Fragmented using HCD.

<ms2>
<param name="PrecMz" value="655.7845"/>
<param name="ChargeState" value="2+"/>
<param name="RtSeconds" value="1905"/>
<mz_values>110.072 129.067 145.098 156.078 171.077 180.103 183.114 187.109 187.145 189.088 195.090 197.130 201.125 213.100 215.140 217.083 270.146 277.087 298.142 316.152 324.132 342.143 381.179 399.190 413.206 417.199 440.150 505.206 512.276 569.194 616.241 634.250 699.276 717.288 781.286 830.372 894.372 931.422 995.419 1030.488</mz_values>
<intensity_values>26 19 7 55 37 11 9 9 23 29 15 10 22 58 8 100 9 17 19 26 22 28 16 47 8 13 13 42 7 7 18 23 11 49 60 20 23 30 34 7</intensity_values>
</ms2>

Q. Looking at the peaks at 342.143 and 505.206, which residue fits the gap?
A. For a gap of 163.063, the match is tyrosine (Y), with residue mass 163.063.

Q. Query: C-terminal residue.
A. H (histidine).

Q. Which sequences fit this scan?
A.
1) TDVTIM[Oxidation]EYEGH, 99%

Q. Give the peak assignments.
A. 156.078 y1, 213.100 y2, 342.143 y3, 505.206 y4, 634.250 y5, 781.286 y6, 894.372 y7, 995.419 y8, 217.083 b2, 316.152 b3, 417.199 b4, 195.090 y2-H2O, 324.132 y3-H2O, 616.241 y5-H2O, 717.288 y6-CH4SO, 830.372 y7-CH4SO, 931.422 y8-CH4SO, 1030.488 y9-CH4SO, 298.142 b3-H2O, 399.190 b4-H2O, 512.276 b5-H2O, 189.088 a2, 183.114 VT-H2O internal, 187.145 TI-CO internal, 197.130 TI-H2O internal, 201.125 VT internal, 215.140 TI internal, 277.087 M[Oxidation]E internal, 440.150 M[Oxidation]EY internal, 569.194 M[Oxidation]EYE internal, 110.072 imm(H)

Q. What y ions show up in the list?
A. y1, y2, y3, y4, y5, y6, y7 and y8.

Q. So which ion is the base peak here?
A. m/z 217.083 is due to b2, that is, the first 2 residues (TD), charge 1+.

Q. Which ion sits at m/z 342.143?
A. The ion observed at m/z 342.143 is y3. It represents the last 3 residues (EGH), charge 1+.